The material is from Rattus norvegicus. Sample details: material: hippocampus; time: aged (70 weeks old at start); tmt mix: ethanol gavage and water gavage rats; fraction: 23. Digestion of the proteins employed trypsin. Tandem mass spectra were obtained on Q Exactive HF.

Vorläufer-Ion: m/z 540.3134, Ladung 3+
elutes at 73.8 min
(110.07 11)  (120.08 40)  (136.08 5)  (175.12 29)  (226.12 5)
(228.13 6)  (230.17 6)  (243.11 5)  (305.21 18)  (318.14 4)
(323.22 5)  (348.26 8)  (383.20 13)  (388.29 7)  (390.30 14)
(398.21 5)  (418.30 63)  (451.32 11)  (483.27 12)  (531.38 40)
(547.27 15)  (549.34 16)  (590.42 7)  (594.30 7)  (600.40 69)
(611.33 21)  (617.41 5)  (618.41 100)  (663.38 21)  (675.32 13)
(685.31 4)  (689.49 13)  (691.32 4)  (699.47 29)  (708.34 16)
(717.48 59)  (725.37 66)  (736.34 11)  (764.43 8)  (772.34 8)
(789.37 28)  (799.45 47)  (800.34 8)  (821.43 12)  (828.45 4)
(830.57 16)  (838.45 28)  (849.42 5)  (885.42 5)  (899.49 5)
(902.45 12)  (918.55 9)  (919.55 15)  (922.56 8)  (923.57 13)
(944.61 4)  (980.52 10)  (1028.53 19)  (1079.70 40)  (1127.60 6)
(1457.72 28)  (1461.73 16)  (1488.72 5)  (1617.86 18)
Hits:
- [TMTpro]-LLSVLNQM[Oxidation]PQR [near certain, 99%]
Modifications: a TMTpro tag on the N-terminus and oxidation on M8 | Molecular formula: C64[13C]7H124N18[15N]2O20S | Backbone bonds with an ion: 8 of 10 | Source protein: Neurobeachin (Nbea, A0A8I6AP41) | Location: 208-218 | Taxon: Rattus norvegicus | Residues whose order the peaks leave open: M8-Q10
Annotation: 175.12 (y1+), 226.12 (int. PQ), 228.13 (int. LN), 243.11 (int. NQ), 305.21 (intact tag), 383.20 (y3-NH3+), 390.30 (a1+), 418.30 (b1+), 483.27 (y4-CH4SO+), 531.38 (b2+), 547.27 (y4+), 590.42 (a3+), 600.40 (b3-H2O+), 611.33 (y5-CH4SO+), 618.41 (b3+), 675.32 (y5+), 689.49 (a4+), 699.47 (b4-H2O+), 717.48 (b4+), 725.37 (y6-CH4SO+), 772.34 (y6-NH3+), 789.37 (y6+), 830.57 (b5+), 838.45 (y7-CH4SO+), 885.42 (y7-NH3+), 902.45 (y7+), 944.61 (b6+)